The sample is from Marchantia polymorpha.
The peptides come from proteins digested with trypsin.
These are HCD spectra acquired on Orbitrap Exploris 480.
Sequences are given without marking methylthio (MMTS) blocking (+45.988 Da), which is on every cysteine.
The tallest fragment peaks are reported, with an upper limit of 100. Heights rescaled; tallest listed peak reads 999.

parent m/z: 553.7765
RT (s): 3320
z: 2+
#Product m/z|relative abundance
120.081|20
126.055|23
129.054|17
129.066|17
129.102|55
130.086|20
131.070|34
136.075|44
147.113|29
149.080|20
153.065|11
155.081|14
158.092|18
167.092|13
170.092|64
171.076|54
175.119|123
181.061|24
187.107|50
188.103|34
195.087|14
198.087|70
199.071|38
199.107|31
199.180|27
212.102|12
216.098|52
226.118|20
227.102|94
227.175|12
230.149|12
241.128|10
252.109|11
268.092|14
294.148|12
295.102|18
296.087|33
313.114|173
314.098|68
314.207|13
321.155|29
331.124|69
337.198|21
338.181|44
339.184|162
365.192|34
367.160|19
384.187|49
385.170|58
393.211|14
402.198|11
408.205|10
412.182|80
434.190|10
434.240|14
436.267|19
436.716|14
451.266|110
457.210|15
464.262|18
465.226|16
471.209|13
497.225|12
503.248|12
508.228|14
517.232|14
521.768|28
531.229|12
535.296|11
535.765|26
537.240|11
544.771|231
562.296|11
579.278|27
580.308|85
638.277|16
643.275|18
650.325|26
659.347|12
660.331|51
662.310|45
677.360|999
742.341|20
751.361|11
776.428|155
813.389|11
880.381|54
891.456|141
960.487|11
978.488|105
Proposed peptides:
  QSDVPEIYR (very strong)
Elemental formula: C48H75N13O17 | Theoretical neutral mass: 1105.5404 Da | Backbone bonds with an ion: 8 of 8 | Precursor neutral mass: 1105.538 Da
What each peak is: 136.075 [Imm-Y], 158.092 [y(1)-NH3], 175.119 [y(1)], 188.103 [a(2)], 198.087 [b(2)-H2O], 199.071 [b(2)-NH3], 199.107 [internal PE-CO], 216.098 [b(2)], 227.102 [internal PE], 313.114 [b(3)-H2O], 314.098 [b(3)-NH3], 321.155 [y(2)-NH3], 331.124 [b(3)], 338.181 [y(2)], 339.184 [y(5)²⁺], 412.182 [b(4)-H2O], 434.240 [y(3)-NH3], 451.266 [y(3)], 503.248 [internal PEIY], 544.771 [parent-H2O²⁺], 562.296 [y(4)-H2O], 580.308 [y(4)], 638.277 [b(6)-H2O], 659.347 [y(5)-H2O], 660.331 [y(5)-NH3], 677.360 [y(5)], 751.361 [b(7)-H2O], 776.428 [y(6)], 891.456 [y(7)], 978.488 [y(8)]